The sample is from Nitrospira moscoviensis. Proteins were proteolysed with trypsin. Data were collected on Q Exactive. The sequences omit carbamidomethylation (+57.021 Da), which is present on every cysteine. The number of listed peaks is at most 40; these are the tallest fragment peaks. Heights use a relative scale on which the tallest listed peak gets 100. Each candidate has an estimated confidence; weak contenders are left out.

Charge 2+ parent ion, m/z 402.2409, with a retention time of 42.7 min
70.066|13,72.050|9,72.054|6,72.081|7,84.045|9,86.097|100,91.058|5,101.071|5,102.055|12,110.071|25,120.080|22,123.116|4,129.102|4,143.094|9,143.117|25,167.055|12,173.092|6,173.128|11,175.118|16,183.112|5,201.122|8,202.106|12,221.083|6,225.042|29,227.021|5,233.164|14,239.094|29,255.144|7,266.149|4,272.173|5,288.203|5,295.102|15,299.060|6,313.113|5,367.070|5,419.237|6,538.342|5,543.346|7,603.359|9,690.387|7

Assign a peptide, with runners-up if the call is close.
LSALFPR
Certainty: 99%

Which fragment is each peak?
P immonium 70.066
L/I immonium 86.097
F immonium 120.080
a(2) 173.128
y(1) 175.118
b(2)-H2O 183.112
b(2) 201.122
y(2)-NH3 255.144
y(2) 272.173
y(3) 419.237
y(5) 603.359
y(6) 690.387

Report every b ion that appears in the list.
b2.

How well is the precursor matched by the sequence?
Against the calculated m/z of 402.2423, the error is -3.6 ppm.